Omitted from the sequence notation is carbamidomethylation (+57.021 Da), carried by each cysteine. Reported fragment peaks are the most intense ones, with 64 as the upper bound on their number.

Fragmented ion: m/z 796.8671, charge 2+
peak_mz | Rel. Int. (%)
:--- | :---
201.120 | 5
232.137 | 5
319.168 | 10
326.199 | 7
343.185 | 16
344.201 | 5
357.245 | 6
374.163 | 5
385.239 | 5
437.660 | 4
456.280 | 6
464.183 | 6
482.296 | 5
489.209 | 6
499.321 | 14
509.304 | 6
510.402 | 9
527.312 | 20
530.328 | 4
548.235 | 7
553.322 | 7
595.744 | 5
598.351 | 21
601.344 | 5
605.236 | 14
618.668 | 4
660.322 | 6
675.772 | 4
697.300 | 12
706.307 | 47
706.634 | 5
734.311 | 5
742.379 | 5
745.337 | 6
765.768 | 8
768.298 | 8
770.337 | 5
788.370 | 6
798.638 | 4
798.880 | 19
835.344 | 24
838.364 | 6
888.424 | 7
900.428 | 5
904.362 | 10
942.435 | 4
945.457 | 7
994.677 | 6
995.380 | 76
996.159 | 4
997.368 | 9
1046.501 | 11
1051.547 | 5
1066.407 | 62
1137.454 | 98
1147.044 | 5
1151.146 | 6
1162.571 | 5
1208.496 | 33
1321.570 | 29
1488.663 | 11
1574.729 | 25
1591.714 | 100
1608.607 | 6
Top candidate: SLALAAACEGTGDGSGR
Match probability: 0.99
Mods: only the fixed ones
Chemical formula: C62H105N21O26S
Theoretical neutral mass: 1591.7260 Da
Backbone bonds with an ion: 11 of 16
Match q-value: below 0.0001
Precursor neutral mass: 1591.720 Da
Residues the ladder does not order: S1-L2, G10-T11, G12-G14, G16-R17
Fragment assignments:
| m/z | ion |
|---|---|
| 232.137 | y2 |
| 319.168 | y3 |
| 548.235 | y6 |
| 706.307 | y8 |
| 835.344 | y9 |
| 995.380 | y10 |
| 1066.407 | y11 |
| 1137.454 | y12 |
| 1208.496 | y13 |
| 1321.570 | y14 |
| 201.120 | b2 |
| 385.239 | b4 |
| 456.280 | b5 |
| 527.312 | b6 |
| 598.351 | b7 |
| 595.744 | y13-H2O++ |
| 1488.663 | y16-NH3 |
| 509.304 | b6-H2O |
| 357.245 | a4 |
| 499.321 | a6 |

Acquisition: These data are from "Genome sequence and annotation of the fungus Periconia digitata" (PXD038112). Organism: Periconia digitata. Mycelium ground in liquid nitrogen, sequential Tris/NaCl/urea/guanidine extraction, reduction, alkylation, trypsin digestion, C18 cleanup; nanoUHPLC timsTOF Pro PASEF DDA, Aurora C18 column, 57 min gradient. Conditions of this sample: strain: Y3 (CNCM I-4278); material: mycelium. The sample was digested using trypsin. Source instrument: timsTOF Pro.